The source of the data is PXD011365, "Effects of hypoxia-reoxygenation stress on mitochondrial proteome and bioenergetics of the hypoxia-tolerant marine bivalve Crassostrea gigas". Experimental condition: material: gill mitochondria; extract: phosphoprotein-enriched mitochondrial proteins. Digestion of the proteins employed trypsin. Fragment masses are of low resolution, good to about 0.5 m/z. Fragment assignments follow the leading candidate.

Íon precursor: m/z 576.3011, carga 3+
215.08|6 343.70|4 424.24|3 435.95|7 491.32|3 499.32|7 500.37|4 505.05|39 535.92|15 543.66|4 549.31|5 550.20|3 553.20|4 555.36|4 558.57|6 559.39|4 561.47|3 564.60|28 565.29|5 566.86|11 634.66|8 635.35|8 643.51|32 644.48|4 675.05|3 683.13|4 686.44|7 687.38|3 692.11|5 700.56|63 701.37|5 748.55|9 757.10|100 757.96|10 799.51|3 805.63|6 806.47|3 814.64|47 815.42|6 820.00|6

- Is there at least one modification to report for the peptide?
  No, none.

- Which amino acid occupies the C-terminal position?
  Arginine, R.

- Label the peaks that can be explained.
  y4 (549.31); y5 +H (686.44); y6 +I (799.51); y7^2 +A (435.95); y9^2 +AE (535.92); y11^2 +QS (643.51); y12^2 +N (700.56); y13^2 +L (757.10); y13^3 (505.05); y14^2 +D (814.64); b2 +VD (215.08); b4-H2O (424.24); y5 M+1 (687.38)

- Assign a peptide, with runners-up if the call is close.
  VDLNQSAEAIHNFIR [0.99]